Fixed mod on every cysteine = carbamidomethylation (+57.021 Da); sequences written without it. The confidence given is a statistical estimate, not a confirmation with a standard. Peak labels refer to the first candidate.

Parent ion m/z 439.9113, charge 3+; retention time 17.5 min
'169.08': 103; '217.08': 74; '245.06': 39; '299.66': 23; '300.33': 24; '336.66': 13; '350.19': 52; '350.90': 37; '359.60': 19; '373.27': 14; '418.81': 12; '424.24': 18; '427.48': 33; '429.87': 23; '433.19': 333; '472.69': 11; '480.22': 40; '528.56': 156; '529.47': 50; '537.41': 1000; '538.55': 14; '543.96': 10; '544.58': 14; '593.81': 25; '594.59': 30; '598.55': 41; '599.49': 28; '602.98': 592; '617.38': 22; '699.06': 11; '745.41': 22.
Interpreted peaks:
  537.41 y9++
  602.98 y10++
  528.56 y9-H2O++
  217.08 a2+
  480.22 y8++
  245.06 b2+
  593.81 y10-H2O++
  300.33 y5-H2O++
  429.87 y7++
  617.38 y5+
  745.41 y6+
Peptide: LMNTIKENNIK
Probability correct: 99%
Modifications: none
Formula: C56H100N16O18S
Explained intensity: 70%
Bonds covered: 6 of 10

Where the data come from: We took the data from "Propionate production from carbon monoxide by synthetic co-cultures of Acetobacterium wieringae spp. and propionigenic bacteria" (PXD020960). Species listed for the study: Acetobacterium wieringae and Anaerotignum neopropionicum DSM 3847. Enzyme: trypsin. Mass spectrometer: LTQ Orbitrap. Fragmentation method: CID. Fragment m/z values are accurate only to about 0.5.